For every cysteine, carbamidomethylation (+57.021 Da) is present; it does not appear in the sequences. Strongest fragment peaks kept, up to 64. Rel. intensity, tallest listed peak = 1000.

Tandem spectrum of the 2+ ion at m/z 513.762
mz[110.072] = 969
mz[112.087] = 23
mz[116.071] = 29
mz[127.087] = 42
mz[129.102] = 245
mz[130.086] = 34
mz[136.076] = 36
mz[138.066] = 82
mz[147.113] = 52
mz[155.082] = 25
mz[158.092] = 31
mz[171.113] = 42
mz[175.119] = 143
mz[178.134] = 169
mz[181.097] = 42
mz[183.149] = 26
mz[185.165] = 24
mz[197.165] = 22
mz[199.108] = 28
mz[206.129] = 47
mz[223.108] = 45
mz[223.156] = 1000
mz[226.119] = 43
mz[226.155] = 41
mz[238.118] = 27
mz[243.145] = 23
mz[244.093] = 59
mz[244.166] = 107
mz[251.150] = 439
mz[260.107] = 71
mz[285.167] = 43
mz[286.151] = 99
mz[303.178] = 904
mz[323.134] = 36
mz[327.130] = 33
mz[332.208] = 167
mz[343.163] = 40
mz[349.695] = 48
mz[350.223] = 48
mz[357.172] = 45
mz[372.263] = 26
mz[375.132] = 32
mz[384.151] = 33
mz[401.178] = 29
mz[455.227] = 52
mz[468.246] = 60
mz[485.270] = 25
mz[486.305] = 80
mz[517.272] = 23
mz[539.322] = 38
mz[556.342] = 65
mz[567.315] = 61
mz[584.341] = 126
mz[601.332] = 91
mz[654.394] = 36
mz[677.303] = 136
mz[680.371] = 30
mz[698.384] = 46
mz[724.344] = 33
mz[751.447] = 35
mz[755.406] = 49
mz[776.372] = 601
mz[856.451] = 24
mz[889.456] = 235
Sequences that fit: {"HIVCVDQR": "almost certain"}
Modified residues: only the fixed ones
Formula: C42H71N15O13S
Calculated mass: 1025.5076 Da
Intensity explained: 69%
Bond coverage: 6 of 7
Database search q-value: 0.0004
Neutral mass: 1025.509 Da
Order not fixed by the main ion series: V5-D6
Fragment ions: 175.119 (y1) | 303.178 (y2) | 517.272 (y4) | 677.303 (y5) | 776.372 (y6) | 889.456 (y7) | 251.150 (b2) | 724.344 (b6) | 158.092 (y1-NH3) | 285.167 (y2-H2O) | 286.151 (y2-NH3) | 401.178 (y3-NH3) | 332.208 (b3-H2O) | 223.156 (a2) | 244.093 (int DQ) | 260.107 (int VC) | 343.163 (int VDQ) | 375.132 (int CVD) | 110.072 (imm(H)) | 112.087 (imm(R-NH3))

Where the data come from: Species listed for the study: Spodoptera frugiperda and Trichoplusia ni. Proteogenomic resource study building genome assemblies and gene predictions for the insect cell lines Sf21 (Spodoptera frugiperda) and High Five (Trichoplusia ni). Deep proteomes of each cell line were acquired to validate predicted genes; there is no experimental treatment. Conditions of this sample: strain: Sf21; material: cells; extract: tryptic peptides, high pH reversed-phase prefractionated; method: MaxQuant Andromeda peak list, HCD FTMS. The protease here was trypsin. Charge deconvolution was applied to those fragments whose charge was readable.